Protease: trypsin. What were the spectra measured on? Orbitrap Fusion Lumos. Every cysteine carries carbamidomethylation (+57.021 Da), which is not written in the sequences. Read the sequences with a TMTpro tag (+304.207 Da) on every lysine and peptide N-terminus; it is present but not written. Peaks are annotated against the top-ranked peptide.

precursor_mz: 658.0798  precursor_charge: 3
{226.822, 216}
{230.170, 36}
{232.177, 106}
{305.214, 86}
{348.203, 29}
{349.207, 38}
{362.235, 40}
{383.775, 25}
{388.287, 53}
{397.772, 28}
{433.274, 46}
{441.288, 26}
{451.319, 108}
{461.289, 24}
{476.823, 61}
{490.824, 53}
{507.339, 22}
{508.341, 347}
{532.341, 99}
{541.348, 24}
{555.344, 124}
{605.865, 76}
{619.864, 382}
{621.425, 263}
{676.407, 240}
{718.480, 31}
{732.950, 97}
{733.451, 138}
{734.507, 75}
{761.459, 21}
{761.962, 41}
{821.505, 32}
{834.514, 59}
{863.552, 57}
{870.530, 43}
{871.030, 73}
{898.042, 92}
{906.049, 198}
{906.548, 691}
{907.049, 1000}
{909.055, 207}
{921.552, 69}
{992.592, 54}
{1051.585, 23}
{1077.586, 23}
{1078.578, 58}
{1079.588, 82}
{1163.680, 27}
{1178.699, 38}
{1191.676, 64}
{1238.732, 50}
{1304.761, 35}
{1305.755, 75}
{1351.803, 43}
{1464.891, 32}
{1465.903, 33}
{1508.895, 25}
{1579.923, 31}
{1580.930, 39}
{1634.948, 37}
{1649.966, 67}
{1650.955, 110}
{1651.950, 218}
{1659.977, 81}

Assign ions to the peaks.
451.32: y1 +K
508.34: y2 +G
621.43: y3 +L
734.51: y4 +I
863.55: y5 +E
992.59: y6 +E
1178.70: y8 +SV
362.24: b1 +G
397.77: b2 2+ +K
441.29: b3 2+ +S
490.82: b4 2+ +V
555.34: b5 2+ +E
1238.73: b6 +E
619.86: b6 2+
1351.80: b7 +I
676.41: b7 2+
1464.89: b8 +L
732.95: b8 2+
761.46: b9 2+ +G
305.21: intact tag
733.45: b8 2+ iso1
1465.90: b8 iso1

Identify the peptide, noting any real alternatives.
GKSVEEILGK
Estimated confidence: 0.99

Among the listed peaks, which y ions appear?
y1, y2, y3, y4, y5, y6 and y8.

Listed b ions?
b1, b2, b3, b4, b5, b6, b7, b8 and b9.